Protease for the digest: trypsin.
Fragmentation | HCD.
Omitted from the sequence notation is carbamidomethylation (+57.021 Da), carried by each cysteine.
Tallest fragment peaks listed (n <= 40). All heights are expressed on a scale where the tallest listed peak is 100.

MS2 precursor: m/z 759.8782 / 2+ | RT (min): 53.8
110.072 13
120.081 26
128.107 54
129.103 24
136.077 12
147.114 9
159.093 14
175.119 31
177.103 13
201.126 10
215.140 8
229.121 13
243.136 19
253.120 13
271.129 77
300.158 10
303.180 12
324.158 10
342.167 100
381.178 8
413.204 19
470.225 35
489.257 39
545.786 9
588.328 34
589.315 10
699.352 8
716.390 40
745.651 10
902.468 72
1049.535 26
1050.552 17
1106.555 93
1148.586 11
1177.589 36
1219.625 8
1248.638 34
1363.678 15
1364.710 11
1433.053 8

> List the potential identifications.
(+42.01)-LDAAGFWQVWQR (0.99)

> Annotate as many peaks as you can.
- y1 +R, 175.119
- y2 +Q, 303.180
- y3 +W, 489.257
- y4 +V, 588.328
- y5 +Q, 716.390
- y6 +W, 902.468
- y7 +F, 1049.535
- y8 +G, 1106.555
- y9 +A, 1177.589
- y10 +A, 1248.638
- b2 +(+42.01)-LD, 271.129
- b3 +A, 342.167
- b4 +A, 413.204
- b5 +G, 470.225
- y5-NH3, 699.352
- b2-H2O, 253.120
- b3-H2O, 324.158
- a1, 128.107
- a2, 243.136
- imm. F, 120.081
- imm. W, 159.093

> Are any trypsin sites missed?
No missed cleavages.

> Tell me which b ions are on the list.
b2, b3, b4 and b5.

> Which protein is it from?
Secretagogin (SCGN, O76038), residues 12 to 23.

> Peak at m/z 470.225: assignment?
The annotation at m/z 470.225 is b5, which stands for the first 5 residues (LDAAG), charge 1+.